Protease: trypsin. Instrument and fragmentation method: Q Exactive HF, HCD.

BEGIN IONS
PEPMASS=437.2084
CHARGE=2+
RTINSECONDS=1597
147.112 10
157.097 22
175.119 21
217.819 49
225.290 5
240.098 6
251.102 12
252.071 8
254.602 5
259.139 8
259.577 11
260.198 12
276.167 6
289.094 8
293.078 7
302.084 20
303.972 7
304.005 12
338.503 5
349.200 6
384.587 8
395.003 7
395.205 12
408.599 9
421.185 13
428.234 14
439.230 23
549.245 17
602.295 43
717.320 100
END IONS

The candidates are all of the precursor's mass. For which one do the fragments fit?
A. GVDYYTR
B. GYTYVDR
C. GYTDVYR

Answer: A

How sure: 99%
Labelled peaks:
  157.097 b(2)
  175.119 y(1)
  259.139 y(2)-NH3
  276.167 y(2)
  439.230 y(3)
  602.295 y(4)
  717.320 y(5)